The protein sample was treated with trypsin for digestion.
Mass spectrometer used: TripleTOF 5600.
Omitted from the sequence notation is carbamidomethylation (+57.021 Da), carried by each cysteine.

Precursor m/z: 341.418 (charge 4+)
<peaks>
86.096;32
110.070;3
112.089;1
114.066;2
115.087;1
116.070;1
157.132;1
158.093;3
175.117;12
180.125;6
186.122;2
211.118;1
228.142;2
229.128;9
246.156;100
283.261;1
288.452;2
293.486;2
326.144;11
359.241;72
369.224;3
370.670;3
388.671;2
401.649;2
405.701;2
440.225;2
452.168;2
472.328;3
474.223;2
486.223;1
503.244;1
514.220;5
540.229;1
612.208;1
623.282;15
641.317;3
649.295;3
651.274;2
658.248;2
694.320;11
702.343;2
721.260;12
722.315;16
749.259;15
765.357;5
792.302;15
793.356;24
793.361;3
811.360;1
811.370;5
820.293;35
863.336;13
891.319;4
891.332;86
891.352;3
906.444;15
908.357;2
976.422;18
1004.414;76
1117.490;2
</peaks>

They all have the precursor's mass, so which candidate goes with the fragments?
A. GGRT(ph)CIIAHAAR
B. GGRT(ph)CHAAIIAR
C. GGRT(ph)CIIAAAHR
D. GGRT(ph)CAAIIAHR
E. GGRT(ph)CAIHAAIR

Option: B; peptide: GGRT(ph)CHAAIIAR. Matched b and y fragment ions: 5 for A, 12 for B, 3 for C, 3 for D and 6 for E.

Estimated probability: 99%
Marked peaks: immonium L/I at 86.096, immonium H at 110.070, immonium R-NH3 at 112.089, y1-NH3 at 158.093, y1 at 175.117, y3²⁺ at 180.125, y2-NH3 at 229.128, y2 at 246.156, b6-H3PO4²⁺ at 326.144, y3 at 359.241, b7-H2O²⁺ at 401.649, b4 at 452.168, y4 at 472.328, b5-H3PO4 at 514.220, b5 at 612.208, b6-H3PO4 at 651.274, a6 at 721.260, b7-H3PO4 at 722.315, b6 at 749.259, a7 at 792.302, b8-H3PO4 at 793.356, b7 at 820.293, a8 at 863.336, b8 at 891.332, b9-H3PO4 at 906.444, a9 at 976.422, b9 at 1004.414, b10 at 1117.490